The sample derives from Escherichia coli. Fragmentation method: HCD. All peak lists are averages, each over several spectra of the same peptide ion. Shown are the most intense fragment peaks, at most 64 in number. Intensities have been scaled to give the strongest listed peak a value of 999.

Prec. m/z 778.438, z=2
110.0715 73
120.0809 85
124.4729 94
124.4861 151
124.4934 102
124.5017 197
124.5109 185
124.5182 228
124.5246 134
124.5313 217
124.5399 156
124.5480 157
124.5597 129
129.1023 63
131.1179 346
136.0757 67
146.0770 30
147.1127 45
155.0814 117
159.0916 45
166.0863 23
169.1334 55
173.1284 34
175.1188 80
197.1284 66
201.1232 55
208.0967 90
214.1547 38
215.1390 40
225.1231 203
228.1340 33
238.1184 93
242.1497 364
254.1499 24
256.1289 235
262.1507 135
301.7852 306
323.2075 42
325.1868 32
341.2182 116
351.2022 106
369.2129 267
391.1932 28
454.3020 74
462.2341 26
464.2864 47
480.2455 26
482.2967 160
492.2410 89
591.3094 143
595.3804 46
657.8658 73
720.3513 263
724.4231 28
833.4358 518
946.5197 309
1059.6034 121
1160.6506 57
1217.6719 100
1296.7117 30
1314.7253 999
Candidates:
1. IQPGTLILEVTESR (confidence 99%)
Monoisotopic mass: 1554.8617 Da | Cleavages seen: 12 of 13 | Organism: Escherichia coli | Residues the ladder does not order: I1-Q2
Peak labels:
175.12	y1
262.15	y2
391.19	y3
492.24	y4
591.31	y5
720.35	y6
833.44	y7
946.52	y8
1059.60	y9
1160.65	y10
1217.67	y11
1314.73	y12
657.87	y12^2
242.15	b2
1296.71	y12-H2O
225.12	b2-NH3
480.25	b5-NH3
214.15	a2
155.08	int. PG
173.13	int. VT-CO
197.13	int. TL-H2O
201.12	int. VT
215.14	int. TL
238.12	int. PGT-H2O
256.13	int. PGT
369.21	int. PGTL
482.30	int. PGTLI
595.38	int. PGTLIL